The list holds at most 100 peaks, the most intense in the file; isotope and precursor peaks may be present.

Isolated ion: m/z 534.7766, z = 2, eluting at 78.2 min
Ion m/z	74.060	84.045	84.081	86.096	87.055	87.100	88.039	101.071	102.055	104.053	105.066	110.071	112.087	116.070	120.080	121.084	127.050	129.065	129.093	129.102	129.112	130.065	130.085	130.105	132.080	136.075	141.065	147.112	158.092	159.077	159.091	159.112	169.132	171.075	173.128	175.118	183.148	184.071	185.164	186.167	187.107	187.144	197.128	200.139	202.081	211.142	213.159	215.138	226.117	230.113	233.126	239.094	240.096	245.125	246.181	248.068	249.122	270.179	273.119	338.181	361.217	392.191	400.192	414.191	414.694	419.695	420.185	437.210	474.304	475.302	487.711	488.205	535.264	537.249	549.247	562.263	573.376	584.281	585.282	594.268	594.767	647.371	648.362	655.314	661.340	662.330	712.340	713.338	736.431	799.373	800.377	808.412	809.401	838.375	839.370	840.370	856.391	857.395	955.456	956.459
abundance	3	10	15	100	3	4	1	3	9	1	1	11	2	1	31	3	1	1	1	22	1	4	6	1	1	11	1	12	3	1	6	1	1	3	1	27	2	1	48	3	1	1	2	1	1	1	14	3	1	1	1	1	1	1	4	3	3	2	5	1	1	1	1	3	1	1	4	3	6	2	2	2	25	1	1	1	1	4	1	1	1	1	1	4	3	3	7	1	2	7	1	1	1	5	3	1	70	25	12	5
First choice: IVGSGAFFDR - near certain, 99%
Chemical formula: C49H73N13O14 | Explained intensity: 64% | Species: Mytilus edulis | Residues the ladder does not order: F8-D9
Identified fragments:
m/z 175.118: y1
m/z 437.210: y3
m/z 584.281: y4
m/z 655.314: y5
m/z 712.340: y6
m/z 799.373: y7
m/z 400.192: y7++
m/z 856.391: y8
m/z 955.456: y9
m/z 213.159: b2
m/z 270.179: b3
m/z 158.092: y1-NH3
m/z 273.119: y2-NH3
m/z 420.185: y3-NH3
m/z 838.375: y8-H2O
m/z 419.695: y8-H2O++
m/z 185.164: a2
m/z 101.071: internal GA-CO
m/z 129.065: internal GA
m/z 184.071: internal GSG-H2O
m/z 202.081: internal GSG
m/z 86.096: immonium L/I
m/z 88.039: immonium D
m/z 112.087: immonium R-NH3
m/z 120.080: immonium F
m/z 129.112: immonium R
m/z 87.100: immonium L/I M+1
m/z 121.084: immonium F M+1
m/z 186.167: a2 M+1
m/z 585.282: y4 M+1
m/z 713.338: y6 M+1
m/z 800.377: y7 M+1
m/z 857.395: y8 M+1
m/z 956.459: y9 M+1

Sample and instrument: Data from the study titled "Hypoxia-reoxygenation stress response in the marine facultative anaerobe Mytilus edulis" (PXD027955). The origin of the sample is Mytilus edulis. Conditions of this sample: material: digestive gland mitochondria; extract: phosphoprotein enrichment; treatment: hypoxia-reoxygenation (10 min anoxia, 15 min reoxygenation). Digestion protease: trypsin. Spectra were acquired on Q Exactive.